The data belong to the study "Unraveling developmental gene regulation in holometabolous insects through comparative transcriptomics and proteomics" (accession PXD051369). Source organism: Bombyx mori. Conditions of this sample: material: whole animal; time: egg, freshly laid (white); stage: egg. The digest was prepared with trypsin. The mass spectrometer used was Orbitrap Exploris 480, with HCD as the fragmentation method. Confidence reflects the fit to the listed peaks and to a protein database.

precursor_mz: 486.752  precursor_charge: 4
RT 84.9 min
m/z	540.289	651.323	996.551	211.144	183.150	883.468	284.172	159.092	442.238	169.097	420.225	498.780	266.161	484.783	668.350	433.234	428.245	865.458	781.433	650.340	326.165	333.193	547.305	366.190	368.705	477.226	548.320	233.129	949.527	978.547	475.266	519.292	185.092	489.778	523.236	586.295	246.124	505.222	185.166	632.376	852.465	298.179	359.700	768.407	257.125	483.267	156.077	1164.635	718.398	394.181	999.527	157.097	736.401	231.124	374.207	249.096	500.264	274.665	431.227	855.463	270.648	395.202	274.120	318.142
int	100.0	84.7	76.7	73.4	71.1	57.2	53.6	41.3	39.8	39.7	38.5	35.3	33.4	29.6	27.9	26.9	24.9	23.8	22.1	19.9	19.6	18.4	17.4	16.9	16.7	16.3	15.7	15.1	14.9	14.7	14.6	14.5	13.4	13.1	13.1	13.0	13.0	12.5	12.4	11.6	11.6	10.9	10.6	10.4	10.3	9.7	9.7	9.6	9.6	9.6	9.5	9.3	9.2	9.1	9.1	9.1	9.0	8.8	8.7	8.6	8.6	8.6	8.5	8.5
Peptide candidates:
1. [Delta:H(2)C(2)]-IAYGDGVDKHTELVSWK - fairly confident
Calculated monoisotopic mass: 1942.9789 Da
Matched intensity: 21%
Neutral mass: 1942.979 Da
Labelled peaks: imm(W) 159.092, a2+ 183.150, b2+ 211.144, y2+ 333.193, b3+ 374.207, y3+ 420.225, b4+ 431.227, y8++ 500.264, y4+ 519.292, y5+ 632.376, y8+ 999.527